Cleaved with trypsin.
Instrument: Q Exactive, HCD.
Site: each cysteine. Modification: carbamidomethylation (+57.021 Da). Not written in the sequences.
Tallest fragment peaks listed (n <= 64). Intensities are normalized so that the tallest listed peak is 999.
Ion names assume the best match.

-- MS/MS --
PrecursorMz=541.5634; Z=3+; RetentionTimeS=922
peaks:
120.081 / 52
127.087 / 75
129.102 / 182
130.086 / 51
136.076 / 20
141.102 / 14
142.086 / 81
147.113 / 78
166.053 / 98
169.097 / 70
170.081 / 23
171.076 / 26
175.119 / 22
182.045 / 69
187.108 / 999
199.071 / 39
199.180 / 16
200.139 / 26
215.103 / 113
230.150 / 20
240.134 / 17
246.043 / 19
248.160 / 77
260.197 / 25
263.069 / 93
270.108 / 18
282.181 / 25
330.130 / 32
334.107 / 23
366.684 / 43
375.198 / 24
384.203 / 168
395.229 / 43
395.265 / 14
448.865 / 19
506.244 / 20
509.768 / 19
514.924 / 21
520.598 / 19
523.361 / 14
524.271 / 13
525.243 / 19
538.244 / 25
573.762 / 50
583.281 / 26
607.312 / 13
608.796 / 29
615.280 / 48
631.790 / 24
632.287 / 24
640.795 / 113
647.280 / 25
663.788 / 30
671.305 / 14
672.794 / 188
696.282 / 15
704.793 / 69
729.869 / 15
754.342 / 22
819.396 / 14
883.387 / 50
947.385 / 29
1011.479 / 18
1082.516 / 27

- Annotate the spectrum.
  y1 +K = 147.113, y2 +T = 248.160, y5 +MEY = 671.305, y7 +EM(ox) = 947.385, y8^2 +K = 538.244, y9^2 +A = 573.762, y10^2 +M(ox) = 647.280, y11^2 +D = 704.793, b2 +DV = 215.103, b3 +D = 330.130, y1-H2O = 129.102, y1-NH3 = 130.086, y2-H2O = 230.150, y6-CH4SO = 754.342, y7-CH4SO = 883.387, y8-CH4SO = 1011.479, y8-CH4SO^2 = 506.244, y9-CH4SO = 1082.516, y10-CH4SO^2 = 615.280, y11-CH4SO^2 = 672.794, y11-NH3^2 = 696.282, a2 = 187.108, internal AK = 200.139, internal DM(ox) = 263.069, internal DM(ox)A = 334.107, imm Y = 136.076

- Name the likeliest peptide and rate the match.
  DVDM(ox)AKEM(ox)MEYTK
Estimated probability: 0.95
Competing matches: DVDM(ox)AKEMM(ox)EYTK (0.05)